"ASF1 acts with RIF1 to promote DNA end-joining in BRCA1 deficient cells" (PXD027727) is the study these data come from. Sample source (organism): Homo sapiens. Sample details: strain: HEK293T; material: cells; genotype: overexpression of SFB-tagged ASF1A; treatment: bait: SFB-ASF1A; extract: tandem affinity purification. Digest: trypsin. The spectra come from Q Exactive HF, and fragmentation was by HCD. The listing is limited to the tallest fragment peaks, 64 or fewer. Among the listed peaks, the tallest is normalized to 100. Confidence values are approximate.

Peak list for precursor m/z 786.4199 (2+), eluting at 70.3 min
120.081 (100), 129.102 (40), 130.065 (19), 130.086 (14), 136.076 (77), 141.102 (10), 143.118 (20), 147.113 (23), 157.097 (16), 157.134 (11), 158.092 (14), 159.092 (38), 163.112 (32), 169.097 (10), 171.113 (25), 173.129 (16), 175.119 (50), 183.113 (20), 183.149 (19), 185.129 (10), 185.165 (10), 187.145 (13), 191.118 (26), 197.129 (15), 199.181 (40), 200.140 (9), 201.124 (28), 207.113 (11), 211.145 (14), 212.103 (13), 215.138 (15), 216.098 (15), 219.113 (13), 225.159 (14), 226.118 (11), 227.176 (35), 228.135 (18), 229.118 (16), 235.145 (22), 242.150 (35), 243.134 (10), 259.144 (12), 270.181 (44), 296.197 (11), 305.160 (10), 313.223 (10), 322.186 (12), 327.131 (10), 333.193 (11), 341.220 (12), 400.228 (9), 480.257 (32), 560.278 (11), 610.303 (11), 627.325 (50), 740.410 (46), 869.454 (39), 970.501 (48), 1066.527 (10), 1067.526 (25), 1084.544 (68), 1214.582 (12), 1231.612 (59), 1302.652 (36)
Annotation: y1 +R at 175.12 | y2 +F at 322.19 | y4 +GT at 480.26 | y5 +F at 627.33 | y6 +I at 740.41 | y7 +E at 869.45 | y8 +T at 970.50 | y9 +N at 1084.54 | y10 +F at 1231.61 | y11 +A at 1302.65 | b2 +VG at 157.10 | b3 +I at 270.18 | b4 +A at 341.22 | y1-NH3 at 158.09 | y2-NH3 at 305.16 | y5-NH3 at 610.30 | y9-H2O at 1066.53 | y9-NH3 at 1067.53 | y10-NH3 at 1214.58 | a2 at 129.10 | a4 at 313.22 | GI-CO internal at 143.12 | IA-CO internal at 157.13 | GI internal at 171.11 | IA internal at 185.13 | AF-CO internal at 191.12 | EI-CO internal at 215.14 | NT internal at 216.10 | AF internal at 219.11 | GIA internal at 242.15 | EI internal at 243.13 | Imm-F at 120.08
Suggested sequence: VGIAFNTEIFGTFR 0.99
Precursor error: +6.9 ppm | Intensity explained: 60% | Backbone bonds with an ion: 11 of 13 | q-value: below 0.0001 | Measured neutral mass: 1570.825 Da | Residues the ladder does not order: V1-G2, G11-T12